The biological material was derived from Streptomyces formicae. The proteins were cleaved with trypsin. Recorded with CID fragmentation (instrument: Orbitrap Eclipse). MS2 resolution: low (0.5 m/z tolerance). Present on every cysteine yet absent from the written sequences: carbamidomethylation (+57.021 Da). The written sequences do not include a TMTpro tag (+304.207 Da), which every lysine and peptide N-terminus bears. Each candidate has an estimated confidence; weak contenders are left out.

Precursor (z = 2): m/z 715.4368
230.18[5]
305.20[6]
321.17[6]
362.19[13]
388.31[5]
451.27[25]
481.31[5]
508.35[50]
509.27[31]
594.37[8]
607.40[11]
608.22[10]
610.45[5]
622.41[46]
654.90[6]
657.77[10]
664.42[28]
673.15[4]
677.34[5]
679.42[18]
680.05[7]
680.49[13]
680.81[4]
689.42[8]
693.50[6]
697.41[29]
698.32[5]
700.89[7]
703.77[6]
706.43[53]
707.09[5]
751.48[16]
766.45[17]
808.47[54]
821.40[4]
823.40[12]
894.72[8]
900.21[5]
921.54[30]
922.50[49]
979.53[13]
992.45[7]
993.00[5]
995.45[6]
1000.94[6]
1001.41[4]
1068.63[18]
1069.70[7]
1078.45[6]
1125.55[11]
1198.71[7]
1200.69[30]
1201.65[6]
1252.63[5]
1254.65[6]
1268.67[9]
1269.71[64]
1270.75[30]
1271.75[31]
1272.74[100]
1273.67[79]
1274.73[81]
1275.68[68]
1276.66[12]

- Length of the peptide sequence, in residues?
  Residues: 9.

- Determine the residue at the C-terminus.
  Lysine, written K.

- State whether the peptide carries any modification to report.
  Nope.

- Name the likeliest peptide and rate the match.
  GFLGSGVGK
Reliability: 99%

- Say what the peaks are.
  362.19 b1+; 451.27 y1+; 481.31 a2+; 508.35 y2+; 594.37 a3+; 607.40 y3+; 622.41 b3+; 664.42 y4+; 679.42 b4+; 706.43 prec-H2O++; 751.48 y5+; 766.45 b5+; 808.47 y6+; 823.40 b6+; 921.54 y7+; 922.50 b7+; 979.53 b8+; 1068.63 y8+; 1069.70 y8+ isotope

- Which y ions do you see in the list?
  y1, y2, y3, y4, y5, y6, y7 and y8.

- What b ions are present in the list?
  b1, b3, b4, b5, b6, b7 and b8.

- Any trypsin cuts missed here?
  Zero.